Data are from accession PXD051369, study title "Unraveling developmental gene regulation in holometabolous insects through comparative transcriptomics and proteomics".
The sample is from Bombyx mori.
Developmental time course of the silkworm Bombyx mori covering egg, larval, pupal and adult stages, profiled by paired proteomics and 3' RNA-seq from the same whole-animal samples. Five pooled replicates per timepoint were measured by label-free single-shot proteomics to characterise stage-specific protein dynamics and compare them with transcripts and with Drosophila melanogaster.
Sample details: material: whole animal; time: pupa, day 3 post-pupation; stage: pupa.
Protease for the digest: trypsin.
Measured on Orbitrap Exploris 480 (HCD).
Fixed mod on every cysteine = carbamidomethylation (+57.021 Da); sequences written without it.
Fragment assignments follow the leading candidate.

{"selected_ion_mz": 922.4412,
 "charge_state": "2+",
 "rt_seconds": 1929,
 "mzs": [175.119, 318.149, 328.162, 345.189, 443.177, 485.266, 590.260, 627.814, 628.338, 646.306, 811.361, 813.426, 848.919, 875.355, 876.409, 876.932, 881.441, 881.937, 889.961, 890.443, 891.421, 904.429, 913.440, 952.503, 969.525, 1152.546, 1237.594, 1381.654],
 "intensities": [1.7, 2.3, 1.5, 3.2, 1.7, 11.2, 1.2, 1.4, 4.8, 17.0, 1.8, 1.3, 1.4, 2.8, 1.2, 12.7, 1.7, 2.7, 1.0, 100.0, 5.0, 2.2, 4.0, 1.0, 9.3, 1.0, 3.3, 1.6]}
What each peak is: y1 at 175.12 | y3 at 345.19 | y6 at 628.34 | y9 at 969.53 | y9 2+ at 485.27 | y12 2+ at 627.81 | y17 2+ at 848.92 | b3 at 318.15 | b6 at 590.26 | b9 at 875.36 | y3-NH3 at 328.16 | y9-NH3 at 952.50 | y12-NH3 at 1237.59 | y14-NH3 at 1381.65 | b9-CH4SO at 811.36 | b12-CH4SO at 1152.55 | parent-CH4SO 2+ at 890.44 | parent-H2O 2+ at 913.44
Suggested sequence: M(+15.99)GIQGSP(+15.99)GDQGRP(+15.99)GIP(+15.99)GR [possible]
Measured neutral mass: 1842.868 Da